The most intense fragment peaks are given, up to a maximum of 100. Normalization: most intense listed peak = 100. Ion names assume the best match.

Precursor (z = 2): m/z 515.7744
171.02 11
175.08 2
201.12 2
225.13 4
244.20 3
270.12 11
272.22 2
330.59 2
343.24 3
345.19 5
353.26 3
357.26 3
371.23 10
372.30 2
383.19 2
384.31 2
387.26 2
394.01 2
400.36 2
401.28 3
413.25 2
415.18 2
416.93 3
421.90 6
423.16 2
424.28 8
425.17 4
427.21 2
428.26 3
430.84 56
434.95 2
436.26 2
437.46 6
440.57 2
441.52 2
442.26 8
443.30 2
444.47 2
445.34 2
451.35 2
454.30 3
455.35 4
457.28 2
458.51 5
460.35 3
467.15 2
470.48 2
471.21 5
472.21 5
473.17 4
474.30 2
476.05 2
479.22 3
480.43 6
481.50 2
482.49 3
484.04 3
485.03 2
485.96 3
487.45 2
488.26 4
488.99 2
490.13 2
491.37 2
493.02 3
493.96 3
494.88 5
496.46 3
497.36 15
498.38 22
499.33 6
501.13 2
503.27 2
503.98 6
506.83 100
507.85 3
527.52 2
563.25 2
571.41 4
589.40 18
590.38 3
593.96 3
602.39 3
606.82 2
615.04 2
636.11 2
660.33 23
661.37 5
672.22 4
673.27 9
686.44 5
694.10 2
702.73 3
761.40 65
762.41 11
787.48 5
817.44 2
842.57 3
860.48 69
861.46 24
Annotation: 244.20 = y_2 +PK; 345.19 = y_3 +T; 460.35 = y_4 +D; 589.40 = y_5 +E; 660.33 = y_6 +A; 761.40 = y_7 +T; 860.48 = y_8 +V; 430.84 = y_8 2+; 171.02 = b_2 +AV; 270.12 = b_3 +V; 371.23 = b_4 +T; 442.26 = b_5 +A; 686.44 = b_7 +ED; 787.48 = b_8 +T; 353.26 = b_4-H2O; 424.28 = b_5-H2O; 343.24 = a_4; 506.83 = parent-H2O 2+; 372.30 = b_4 isotope; 590.38 = y_5 isotope; 661.37 = y_6 isotope; 762.41 = y_7 isotope; 861.46 = y_8 isotope
Best hit: AVVTAEDTPK 99%
Modifications: none | Elemental formula: C44H75N11O17 | Mass error: +0.0 ppm | Share of listed intensity explained: 64% | Backbone bonds with an ion: 7 of 9 | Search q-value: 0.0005 | Neutral mass: 1029.534 Da | Stretches of unproven order: A1-V2, P9-K10

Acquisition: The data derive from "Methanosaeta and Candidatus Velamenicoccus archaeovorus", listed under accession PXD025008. The sample: run type: fraction series; organism: Methanosaeta and Candidatus Velamenicoccus archaeovorus (enrichment culture); material: cells; medium: methanogenic medium with limonene as carbon source; fraction: gel slice 02. The protease used was trypsin. The mass spectrometer used was LTQ Orbitrap Velos, with CID as the fragmentation method. Low-resolution MS/MS; allow 0.5 m/z on fragment masses.